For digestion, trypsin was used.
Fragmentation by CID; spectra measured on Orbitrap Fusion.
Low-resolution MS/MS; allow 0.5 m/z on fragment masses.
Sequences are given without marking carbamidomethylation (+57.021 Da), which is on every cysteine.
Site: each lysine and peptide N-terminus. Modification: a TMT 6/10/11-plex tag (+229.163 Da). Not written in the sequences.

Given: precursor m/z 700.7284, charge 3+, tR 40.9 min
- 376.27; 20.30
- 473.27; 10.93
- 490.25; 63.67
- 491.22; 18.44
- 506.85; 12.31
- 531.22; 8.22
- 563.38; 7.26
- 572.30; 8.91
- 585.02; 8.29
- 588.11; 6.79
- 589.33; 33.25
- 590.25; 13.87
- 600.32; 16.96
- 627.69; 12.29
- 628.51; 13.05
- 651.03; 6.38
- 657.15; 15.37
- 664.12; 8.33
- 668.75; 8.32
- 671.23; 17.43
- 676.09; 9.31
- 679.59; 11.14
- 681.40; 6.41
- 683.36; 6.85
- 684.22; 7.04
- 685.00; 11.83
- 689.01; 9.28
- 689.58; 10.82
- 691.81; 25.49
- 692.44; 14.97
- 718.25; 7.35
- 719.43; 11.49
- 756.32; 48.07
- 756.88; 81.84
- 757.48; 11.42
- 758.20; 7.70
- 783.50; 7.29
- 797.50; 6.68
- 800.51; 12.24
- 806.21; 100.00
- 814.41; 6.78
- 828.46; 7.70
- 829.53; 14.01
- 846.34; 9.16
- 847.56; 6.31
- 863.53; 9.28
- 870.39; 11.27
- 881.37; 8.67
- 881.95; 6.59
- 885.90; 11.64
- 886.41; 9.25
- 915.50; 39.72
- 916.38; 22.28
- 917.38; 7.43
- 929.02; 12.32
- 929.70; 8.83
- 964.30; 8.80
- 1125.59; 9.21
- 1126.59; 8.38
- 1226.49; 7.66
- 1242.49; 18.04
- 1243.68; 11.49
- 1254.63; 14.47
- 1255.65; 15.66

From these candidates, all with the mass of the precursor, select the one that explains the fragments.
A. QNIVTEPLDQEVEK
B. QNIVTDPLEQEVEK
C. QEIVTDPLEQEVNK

Selected: C, QEIVTDPLEQEVNK. Matches among the b and y ions: 4 for A, 4 for B and 11 for C.

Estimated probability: 0.99
Fragment ions: 376.27 y(1), 490.25 y(2), 589.33 y(3), 846.34 y(5), 651.03 y(9)++, 600.32 b(3), 800.51 b(5), 915.50 b(6), 506.85 b(7)++, 1125.59 b(8), 563.38 b(8)++, 1254.63 b(9), 691.81 b(10)++, 756.88 b(11)++, 806.21 b(12)++, 473.27 y(2)-NH3, 828.46 y(5)-H2O, 681.40 b(4)-H2O, 783.50 b(5)-NH3, 572.30 a(3) or y(3)-NH3, 491.22 y(2) M+1, 590.25 y(3) M+1, 916.38 b(6) M+1